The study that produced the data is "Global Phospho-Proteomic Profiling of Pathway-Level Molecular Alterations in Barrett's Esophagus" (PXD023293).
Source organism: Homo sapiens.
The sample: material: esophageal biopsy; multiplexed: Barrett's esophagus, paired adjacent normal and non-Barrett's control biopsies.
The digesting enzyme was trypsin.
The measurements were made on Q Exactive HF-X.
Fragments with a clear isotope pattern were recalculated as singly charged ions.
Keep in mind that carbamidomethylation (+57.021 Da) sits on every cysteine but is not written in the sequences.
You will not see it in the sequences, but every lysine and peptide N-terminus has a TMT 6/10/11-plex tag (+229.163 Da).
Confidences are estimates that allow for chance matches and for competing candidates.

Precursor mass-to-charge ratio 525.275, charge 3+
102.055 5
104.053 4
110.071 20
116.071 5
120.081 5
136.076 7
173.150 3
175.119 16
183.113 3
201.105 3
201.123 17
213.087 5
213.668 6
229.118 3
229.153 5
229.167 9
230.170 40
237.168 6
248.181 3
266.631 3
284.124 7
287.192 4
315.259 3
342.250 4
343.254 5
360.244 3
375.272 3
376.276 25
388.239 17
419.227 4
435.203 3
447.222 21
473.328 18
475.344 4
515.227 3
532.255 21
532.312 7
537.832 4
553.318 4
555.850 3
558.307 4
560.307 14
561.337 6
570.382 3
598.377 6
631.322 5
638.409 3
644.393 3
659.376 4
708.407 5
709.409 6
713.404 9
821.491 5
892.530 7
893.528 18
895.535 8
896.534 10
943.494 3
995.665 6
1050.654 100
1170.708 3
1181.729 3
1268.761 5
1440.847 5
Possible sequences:
#1 GTPLDTEVPMER | firm
Modifications: only the fixed ones
Elemental formula: C64[13C]4H113N16[15N]O23S
Monoisotopic mass: 1572.8020 Da
Cleavages seen: 8 of 11
From protein: Pyruvate carboxylase, mitochondrial (PC, P11498)
Neutral mass: 1572.803 Da
Order not fixed by the main ion series: P3-L4, T6-E7, M10-E11
Marked peaks:
102.055 5 imm. E
104.053 4 imm. M
110.071 20 ?
116.071 5 ?
120.081 5 ?
136.076 7 ?
173.150 3 ?
175.119 16 y1
183.113 3 ?
201.105 3 ?
201.123 17 ?
213.087 5 ?
213.668 6 ?
229.118 3 ?
229.153 5 ?
229.167 9 ?
230.170 40 whole tag
237.168 6 ?
248.181 3 ?
266.631 3 y4 2+
284.124 7 ?
287.192 4 b1
315.259 3 ?
342.250 4 ?
343.254 5 ?
360.244 3 a2
375.272 3 ?
376.276 25 ?
388.239 17 b2
419.227 4 ?
435.203 3 y3
447.222 21 ?
473.328 18 ?
475.344 4 ?
515.227 3 y4-NH3
532.255 21 y4
532.312 7 ?
537.832 4 ?
553.318 4 ?
555.850 3 ?
558.307 4 ?
560.307 14 ?
561.337 6 ?
570.382 3 a4
598.377 6 b4
631.322 5 y5
638.409 3 ?
644.393 3 ?
659.376 4 ?
708.407 5 ?
709.409 6 ?
713.404 9 b5
821.491 5 ?
892.530 7 ?
893.528 18 ?
895.535 8 ?
896.534 10 ?
943.494 3 b7
995.665 6 ?
1050.654 100 ?
1170.708 3 ?
1181.729 3 ?
1268.761 5 ?
1440.847 5 ?